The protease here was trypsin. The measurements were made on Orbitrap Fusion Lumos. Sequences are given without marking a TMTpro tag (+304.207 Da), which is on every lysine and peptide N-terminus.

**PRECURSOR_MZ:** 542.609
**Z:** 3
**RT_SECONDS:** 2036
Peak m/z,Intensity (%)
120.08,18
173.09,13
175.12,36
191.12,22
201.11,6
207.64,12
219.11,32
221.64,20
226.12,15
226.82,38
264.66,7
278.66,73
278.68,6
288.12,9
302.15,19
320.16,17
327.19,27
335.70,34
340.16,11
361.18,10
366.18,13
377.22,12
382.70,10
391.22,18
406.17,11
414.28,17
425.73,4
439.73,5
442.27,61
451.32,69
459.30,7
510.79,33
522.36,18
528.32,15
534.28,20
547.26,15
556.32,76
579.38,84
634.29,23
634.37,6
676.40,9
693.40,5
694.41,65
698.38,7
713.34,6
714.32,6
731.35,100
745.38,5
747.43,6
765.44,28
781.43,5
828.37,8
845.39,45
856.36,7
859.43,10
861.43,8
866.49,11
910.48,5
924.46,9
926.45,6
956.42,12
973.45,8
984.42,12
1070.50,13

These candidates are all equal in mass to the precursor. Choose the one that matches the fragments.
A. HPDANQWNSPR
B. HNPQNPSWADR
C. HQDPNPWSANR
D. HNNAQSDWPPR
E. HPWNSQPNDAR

Candidate B.

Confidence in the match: 0.99
Assignments: y1 175.12; b1²⁺ 221.64; PQ internal 226.12; b2²⁺ 278.66; b3²⁺ 327.19; NPQ internal 340.16; y3 361.18; y6²⁺ 366.18; b4-NH3²⁺ 382.70; b4²⁺ 391.22; a1 414.28; b5-NH3²⁺ 439.73; b1 442.27; a2 528.32; y4 547.26; b2 556.32; y5 634.29; y6-H2O 713.34; y6-NH3 714.32; y6 731.35; b4 781.43; y7-NH3 828.37; y7 845.39; y8-NH3 956.42; y8 973.45; y9 1070.50